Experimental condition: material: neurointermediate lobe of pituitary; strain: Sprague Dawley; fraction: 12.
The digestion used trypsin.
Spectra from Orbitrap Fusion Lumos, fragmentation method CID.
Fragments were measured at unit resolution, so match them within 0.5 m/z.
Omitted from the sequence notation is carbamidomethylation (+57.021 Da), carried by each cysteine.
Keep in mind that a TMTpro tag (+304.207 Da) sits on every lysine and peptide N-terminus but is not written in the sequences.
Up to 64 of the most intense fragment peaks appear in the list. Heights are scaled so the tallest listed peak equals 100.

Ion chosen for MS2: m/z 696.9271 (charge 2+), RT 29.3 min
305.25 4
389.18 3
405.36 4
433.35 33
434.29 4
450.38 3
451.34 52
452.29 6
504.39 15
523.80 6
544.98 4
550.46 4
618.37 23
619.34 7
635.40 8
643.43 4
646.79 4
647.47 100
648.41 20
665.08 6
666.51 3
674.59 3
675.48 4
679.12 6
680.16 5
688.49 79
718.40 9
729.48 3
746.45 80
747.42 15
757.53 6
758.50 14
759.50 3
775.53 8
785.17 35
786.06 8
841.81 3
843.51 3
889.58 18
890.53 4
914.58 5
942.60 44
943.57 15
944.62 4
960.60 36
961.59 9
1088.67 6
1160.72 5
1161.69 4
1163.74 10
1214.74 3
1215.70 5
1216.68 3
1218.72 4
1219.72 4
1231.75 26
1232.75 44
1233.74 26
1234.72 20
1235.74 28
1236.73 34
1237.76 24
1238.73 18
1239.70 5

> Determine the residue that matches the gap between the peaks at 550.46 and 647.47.
Observed 97.01, residue mass 97.05, matched to proline (P).

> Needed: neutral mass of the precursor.
The expression (m/z − 1.00728) × 2 evaluates to 1391.840 Da.

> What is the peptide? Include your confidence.
QANQPVK (almost certain)

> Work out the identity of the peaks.
451.34 is y1+, 550.46 is y2+, 647.47 is y3+, 775.53 is y4+, 889.58 is y5+, 960.60 is y6+, 433.35 is b1+, 504.39 is b2+, 618.37 is b3+, 746.45 is b4+, 843.51 is b5+, 942.60 is b6+, 757.53 is y4-H2O+, 758.50 is y4-NH3+, 729.48 is b4-NH3+, 405.36 is a1+, 718.40 is a4+, 914.58 is a6+, 452.29 is y1+ isotope, 619.34 is b3+ isotope, 648.41 is y3+ isotope, 747.42 is b4+ isotope, 759.50 is y4-NH3+ isotope, 890.53 is y5+ isotope, 961.59 is y6+ isotope

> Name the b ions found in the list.
b1, b2, b3, b4, b5 and b6.

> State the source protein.
WD repeat-containing protein 41 (Wdr41, B2RYI7), residues 378 to 384.